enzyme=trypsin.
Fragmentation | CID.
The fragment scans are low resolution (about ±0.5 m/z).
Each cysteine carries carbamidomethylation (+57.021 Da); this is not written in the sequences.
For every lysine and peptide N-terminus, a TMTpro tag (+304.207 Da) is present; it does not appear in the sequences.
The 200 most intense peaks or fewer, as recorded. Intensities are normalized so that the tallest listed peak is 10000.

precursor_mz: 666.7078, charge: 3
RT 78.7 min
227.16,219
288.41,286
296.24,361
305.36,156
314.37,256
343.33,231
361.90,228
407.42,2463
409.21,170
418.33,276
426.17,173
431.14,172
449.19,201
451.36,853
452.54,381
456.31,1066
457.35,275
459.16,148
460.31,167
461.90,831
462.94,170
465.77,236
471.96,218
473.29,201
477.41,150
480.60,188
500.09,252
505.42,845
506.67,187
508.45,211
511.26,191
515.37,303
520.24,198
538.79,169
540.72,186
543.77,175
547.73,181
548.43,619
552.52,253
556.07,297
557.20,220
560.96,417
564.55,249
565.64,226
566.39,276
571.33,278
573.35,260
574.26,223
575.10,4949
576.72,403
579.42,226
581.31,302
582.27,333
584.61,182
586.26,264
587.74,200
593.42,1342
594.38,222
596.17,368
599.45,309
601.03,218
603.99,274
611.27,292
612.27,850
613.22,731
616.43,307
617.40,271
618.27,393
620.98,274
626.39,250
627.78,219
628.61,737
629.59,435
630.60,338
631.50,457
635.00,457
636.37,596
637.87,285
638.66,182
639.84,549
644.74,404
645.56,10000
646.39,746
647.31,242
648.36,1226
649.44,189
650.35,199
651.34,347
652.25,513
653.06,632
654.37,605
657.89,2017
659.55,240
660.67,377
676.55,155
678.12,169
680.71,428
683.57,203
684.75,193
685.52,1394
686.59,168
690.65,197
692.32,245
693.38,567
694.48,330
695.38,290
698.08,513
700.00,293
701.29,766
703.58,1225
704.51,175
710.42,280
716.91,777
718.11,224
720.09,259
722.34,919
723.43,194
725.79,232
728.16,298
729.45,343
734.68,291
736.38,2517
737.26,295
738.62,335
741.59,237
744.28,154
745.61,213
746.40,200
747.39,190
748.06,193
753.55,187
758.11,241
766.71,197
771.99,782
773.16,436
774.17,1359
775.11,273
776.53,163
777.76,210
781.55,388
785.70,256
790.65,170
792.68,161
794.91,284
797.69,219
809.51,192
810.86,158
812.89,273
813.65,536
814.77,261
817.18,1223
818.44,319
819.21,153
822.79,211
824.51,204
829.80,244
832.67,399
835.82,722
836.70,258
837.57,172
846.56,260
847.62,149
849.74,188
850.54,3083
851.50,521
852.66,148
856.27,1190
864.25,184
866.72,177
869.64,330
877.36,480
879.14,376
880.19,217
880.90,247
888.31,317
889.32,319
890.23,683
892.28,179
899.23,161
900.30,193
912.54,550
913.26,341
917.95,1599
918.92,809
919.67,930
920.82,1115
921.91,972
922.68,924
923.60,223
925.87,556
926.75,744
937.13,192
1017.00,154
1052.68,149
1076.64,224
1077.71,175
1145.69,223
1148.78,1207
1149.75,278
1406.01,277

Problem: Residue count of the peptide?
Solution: 15 residues.

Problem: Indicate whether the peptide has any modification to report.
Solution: The answer is no.

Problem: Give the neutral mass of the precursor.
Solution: In daltons, 1997.102, from (m/z − 1.00728) × 3.

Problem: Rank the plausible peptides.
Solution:
- LSPTFPESIEHPLAR (confidence 0.99)

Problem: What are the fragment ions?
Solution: y10^2 575.10 | b5 850.54 | b4-H2O 685.52 | y5 593.42 | y11^2 648.36 | b4 or b10^2 703.58 | y10 1148.78 | y4 456.31 | a6 919.67 | y6 722.34 | b2 505.42 | y8^2 461.90 | b5 iso1 851.50 | y10 iso1 1149.75 | y4 iso1 457.35 | b7 1076.64 | y5 iso1 594.38 | y6 iso1 723.43 | b7 iso1 1077.71 | b4-H2O iso1 686.59